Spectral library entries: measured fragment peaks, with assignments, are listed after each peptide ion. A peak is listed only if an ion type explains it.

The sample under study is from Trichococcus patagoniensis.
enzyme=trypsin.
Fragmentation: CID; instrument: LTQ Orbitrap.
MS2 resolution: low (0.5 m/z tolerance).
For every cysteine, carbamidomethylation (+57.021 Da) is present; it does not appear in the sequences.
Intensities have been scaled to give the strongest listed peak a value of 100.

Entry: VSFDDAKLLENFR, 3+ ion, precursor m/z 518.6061
186.97 : 10.35 = b2
318.11 : 5.66 = b6++
438.78 : 2.56 = b8++
449.11 : 2.16 = b4
460.46 : 3.77 = y7++
496.10 : 10.17 = y8++
553.42 : 5.39 = y9++
610.80 : 12.68 = y10++
684.20 : 100.00 = y11++
727.80 : 44.53 = y12++
Confidence: almost certain

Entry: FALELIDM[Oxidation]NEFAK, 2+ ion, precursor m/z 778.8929
365.16 : 5.69 = y3
443.02 : 5.22 = b4-H2O
494.11 : 5.88 = y4
573.93 : 26.71 = b5
608.17 : 14.56 = y5
669.24 : 7.18 = b6-H2O
687.26 : 29.00 = b6
755.22 : 18.73 = y6
756.24 : 5.48 = y6 13C
769.72 : 12.87 = precursor-H2O++
802.26 : 14.75 = b7
870.14 : 100.00 = y7
949.08 : 9.78 = b8
983.24 : 52.98 = y8
1096.63 : 33.74 = y9
1192.29 : 12.39 = b10
1207.48 : 7.15 = y10-H2O
1410.30 : 20.95 = b12
Confidence: almost certain